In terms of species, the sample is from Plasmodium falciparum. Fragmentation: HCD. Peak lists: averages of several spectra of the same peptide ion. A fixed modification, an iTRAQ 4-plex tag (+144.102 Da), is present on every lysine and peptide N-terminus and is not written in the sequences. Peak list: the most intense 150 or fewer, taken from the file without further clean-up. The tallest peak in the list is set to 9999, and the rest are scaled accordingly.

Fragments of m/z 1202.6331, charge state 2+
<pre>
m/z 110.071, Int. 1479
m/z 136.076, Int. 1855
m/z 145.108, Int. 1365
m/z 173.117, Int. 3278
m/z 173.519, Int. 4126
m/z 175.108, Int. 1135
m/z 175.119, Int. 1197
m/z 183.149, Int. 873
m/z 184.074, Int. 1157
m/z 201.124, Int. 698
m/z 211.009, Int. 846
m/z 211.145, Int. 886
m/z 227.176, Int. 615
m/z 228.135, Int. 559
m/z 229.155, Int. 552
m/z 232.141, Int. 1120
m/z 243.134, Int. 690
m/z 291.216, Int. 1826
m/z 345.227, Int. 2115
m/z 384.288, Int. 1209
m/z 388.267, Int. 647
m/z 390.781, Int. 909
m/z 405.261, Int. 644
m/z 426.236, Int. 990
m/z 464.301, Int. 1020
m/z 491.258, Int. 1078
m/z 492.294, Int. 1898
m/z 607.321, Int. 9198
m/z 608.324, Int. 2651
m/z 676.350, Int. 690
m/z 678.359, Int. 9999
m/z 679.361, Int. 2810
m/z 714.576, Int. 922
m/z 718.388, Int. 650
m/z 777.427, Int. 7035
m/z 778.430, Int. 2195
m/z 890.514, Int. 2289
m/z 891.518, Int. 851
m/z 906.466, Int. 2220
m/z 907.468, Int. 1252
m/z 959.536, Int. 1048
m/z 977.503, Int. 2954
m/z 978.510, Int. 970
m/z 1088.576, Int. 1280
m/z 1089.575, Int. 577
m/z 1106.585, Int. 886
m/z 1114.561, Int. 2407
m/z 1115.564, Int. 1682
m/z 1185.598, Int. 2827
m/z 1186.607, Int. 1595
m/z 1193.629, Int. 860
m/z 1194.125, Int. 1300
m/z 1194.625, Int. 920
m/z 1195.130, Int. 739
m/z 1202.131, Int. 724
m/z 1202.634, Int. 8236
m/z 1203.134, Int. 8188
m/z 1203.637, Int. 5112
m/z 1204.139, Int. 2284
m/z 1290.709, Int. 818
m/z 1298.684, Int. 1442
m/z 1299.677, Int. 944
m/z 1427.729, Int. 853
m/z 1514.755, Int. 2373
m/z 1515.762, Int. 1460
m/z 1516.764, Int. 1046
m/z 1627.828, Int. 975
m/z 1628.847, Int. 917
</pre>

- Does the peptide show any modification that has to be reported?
  None to report.

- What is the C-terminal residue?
  Arginine (R)

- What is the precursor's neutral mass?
  It comes to 2403.252 Da, via (m/z − 1.00728) × 2.

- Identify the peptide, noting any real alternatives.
  SLFDAVISEIAHASTNISQTR
Certainty: 99%

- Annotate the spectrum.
  110.07 → imm H
145.11 → tag ion
175.12 → y1
201.12 → int(IS)
228.14 → int(NI)
232.14 → b1
243.13 → int(EI)
345.23 → b2
464.30 → a3
491.26 → y4
492.29 → b3
607.32 → b4
608.32 → b4 13C
678.36 → b5
679.36 → b5 13C
718.39 → y6
777.43 → b6
778.43 → b6 13C
890.51 → b7
891.52 → b7 13C
906.47 → y8
907.47 → y8 13C
959.54 → b8-18
977.50 → y9
978.51 → y9 13C
1088.58 → b9-18
1089.58 → b9-18 13C
1106.59 → b9
1114.56 → y10
1115.56 → y10 13C
1185.60 → y11
1186.61 → y11 13C
1193.63 → p-18^2
1194.13 → p-18^2 13C
1194.63 → p-18^2 13C2
1195.13 → p-18^2 13C3
1202.63 → p^2
1203.13 → p^2 13C
1203.64 → p^2 13C2
1204.14 → p^2 13C3
1290.71 → b11
1298.68 → y12
1299.68 → y12 13C
1514.76 → y14
1515.76 → y14 13C
1516.76 → y14 13C2
1627.83 → y15
1628.85 → y15 13C